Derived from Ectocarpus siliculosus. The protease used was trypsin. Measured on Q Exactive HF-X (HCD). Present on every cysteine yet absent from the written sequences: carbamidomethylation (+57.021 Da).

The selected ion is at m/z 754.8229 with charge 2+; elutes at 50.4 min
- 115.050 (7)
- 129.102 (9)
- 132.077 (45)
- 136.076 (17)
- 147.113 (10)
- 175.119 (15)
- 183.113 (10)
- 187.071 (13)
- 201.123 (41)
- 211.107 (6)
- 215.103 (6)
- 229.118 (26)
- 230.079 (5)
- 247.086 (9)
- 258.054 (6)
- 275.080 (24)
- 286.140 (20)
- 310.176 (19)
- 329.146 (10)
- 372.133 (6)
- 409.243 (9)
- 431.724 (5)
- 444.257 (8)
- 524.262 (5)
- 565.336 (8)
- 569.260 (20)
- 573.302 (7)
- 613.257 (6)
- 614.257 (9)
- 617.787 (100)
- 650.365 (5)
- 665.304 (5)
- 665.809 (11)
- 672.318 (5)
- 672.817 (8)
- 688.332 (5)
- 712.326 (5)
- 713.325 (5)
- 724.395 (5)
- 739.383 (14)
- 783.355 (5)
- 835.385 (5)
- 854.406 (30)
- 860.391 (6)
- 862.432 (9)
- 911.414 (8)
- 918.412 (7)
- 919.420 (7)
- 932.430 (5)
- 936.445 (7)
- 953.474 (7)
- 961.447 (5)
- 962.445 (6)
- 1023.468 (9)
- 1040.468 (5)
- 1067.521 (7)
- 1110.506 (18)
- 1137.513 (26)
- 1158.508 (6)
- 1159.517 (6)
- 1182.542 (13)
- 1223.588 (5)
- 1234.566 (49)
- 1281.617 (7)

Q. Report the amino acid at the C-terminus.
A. Arginine, i.e. R.

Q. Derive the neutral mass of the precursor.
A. The calculation (m/z − 1.00728) × 2 returns 1507.631 Da.

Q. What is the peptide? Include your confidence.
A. NCPPEQMQWYR [0.99]

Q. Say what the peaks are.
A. 136.076: imm Y; 175.119: y1; 247.086: a2; 258.054: b2-NH3; 275.080: b2; 372.133: b3; 524.262: y3; 569.260: y8 2+; 614.257: int(PEQMQ); 617.787: y9 2+; 783.355: y5; 911.414: y6; 1040.468: y7; 1137.513: y8; 1234.566: y9

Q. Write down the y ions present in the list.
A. y1, y3, y5, y6, y7, y8 and y9.

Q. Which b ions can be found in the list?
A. b2 and b3.

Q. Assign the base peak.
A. Ion: y9 2+. m/z: 617.787. Corresponds to the last 9 residues (PPEQMQWYR), charge 2+.